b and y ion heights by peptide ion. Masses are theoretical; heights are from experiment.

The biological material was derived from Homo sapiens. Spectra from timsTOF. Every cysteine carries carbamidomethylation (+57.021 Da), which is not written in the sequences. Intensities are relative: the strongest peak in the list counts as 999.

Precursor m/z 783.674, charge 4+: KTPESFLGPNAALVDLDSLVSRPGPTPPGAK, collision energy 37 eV
372.224	341	y4
411.229	174	y9++
456.245	389	b4
469.277	305	y5
532.796	371	y11++
536.277	592	b10++
543.277	215	b5
571.796	808	b11++
582.330	568	y12++
607.314	598	b12++
663.856	479	b13++
682.388	407	y14++
713.390	329	b14++
724.399	257	y8
739.902	389	y15++
770.904	132	b15++
796.444	365	y16++
803.430	281	b7
821.452	461	y9
853.957	778	y17++
860.451	413	b8
903.491	999	y18++
928.475	389	b18++
957.504	449	b9
960.033	251	y19++
995.552	377	y20++
1064.585	126	y11
1071.547	568	b10
1078.068	132	b21++
1088.092	245	y22++
1142.584	251	b11
1213.621	323	b12
1326.705	144	b13
1363.769	132	y14

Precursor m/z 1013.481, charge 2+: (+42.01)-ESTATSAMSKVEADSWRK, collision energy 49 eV
259.092	147	b2
360.140	420	b3
431.177	999	b4
576.325	145	y4
1118.595	75	y9
1595.785	52	y14

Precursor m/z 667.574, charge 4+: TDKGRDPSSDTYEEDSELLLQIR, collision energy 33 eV
288.203	55	y2
321.719	490	y5++
416.262	858	y3
529.346	999	y4
530.239	595	b10++
558.299	717	b5
580.763	638	b11++
642.430	711	y5
662.294	221	b12++
673.326	343	b6
726.815	582	b13++
755.514	834	y6
791.337	447	b14++
848.850	454	b15++
884.556	306	y7
892.366	423	b16++
956.888	607	b17++
971.588	282	y8
1013.430	325	b18++
1059.470	288	b10
1069.972	619	b19++
1086.615	172	y9

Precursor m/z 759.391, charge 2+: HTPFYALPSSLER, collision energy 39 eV
239.114	999	b2
483.235	710	b4
591.310	541	y5
646.298	654	b5
688.362	411	y6
717.336	411	b6
801.446	458	y7
872.484	252	y8
1035.547	961	y9
1101.536	579	b10
1182.615	364	y10
1279.668	243	y11

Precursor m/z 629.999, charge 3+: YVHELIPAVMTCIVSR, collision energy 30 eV
361.219	356	y3
400.198	363	b3
426.734	999	b7++
474.303	803	y4
529.241	251	b4
567.294	566	y10++
634.334	335	y5
642.325	496	b5
735.382	286	y6
755.409	454	b6
813.429	335	y14++
813.923	468	b14++
866.422	433	y7
965.491	314	y8
1022.567	335	b9

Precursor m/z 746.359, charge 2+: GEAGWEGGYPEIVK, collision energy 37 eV
246.181	549	y2
258.108	400	b3
315.130	212	b4
488.308	431	y4
501.209	212	b5
585.361	256	y5
630.252	306	b6
687.273	500	b7
744.295	593	b8
748.424	475	y6
805.445	443	y7
862.467	999	y8
907.358	387	b9
991.509	150	y9

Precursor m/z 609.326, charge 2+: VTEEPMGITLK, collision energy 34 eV
330.166	334	b3
361.245	532	y3
459.209	334	b4
474.329	240	y4
531.350	364	y5
662.391	99	y6
759.443	999	y7
888.486	236	y8
958.455	171	b9
1017.529	673	y9
1118.576	296	y10

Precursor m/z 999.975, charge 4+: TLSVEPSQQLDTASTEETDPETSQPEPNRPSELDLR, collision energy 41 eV
288.203	674	y2
302.171	611	b3
401.239	999	b4
530.282	325	b5
711.870	706	y12++
982.987	523	y17++
985.543	745	y8
1040.501	531	y18++
1155.546	824	y20++
1196.638	389	y10
1220.067	547	y21++
1299.643	222	b12
1314.107	468	y23++

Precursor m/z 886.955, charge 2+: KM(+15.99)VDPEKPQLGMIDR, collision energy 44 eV
276.138	999	b2
490.233	865	b4
591.292	649	y5
704.376	124	y6
716.328	422	b6
929.487	989	y8
1283.678	216	y11

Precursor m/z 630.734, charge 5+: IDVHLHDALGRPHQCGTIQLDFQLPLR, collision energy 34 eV
385.256	999	y3
451.230	428	b8++
465.246	143	b4
498.340	602	y4
578.330	497	b5
626.398	402	y5
715.389	407	b6
731.389	423	b13++
773.467	518	y6
795.418	719	b14++
830.416	196	b7
888.494	613	y7
901.453	312	b8
903.944	682	b16++
954.468	428	b17++
1001.578	248	y8
1011.010	428	b18++
1075.040	227	b19++
1129.636	48	y9
1189.095	148	b21++

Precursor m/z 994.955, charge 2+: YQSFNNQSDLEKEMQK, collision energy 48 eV
275.171	441	y2
292.129	999	b2
379.161	786	b3
406.212	367	y3
526.230	485	b4
535.254	984	y4
640.273	213	b5
792.392	294	y6
882.374	529	b7
905.476	448	y7
1084.433	441	b9
1107.535	88	y9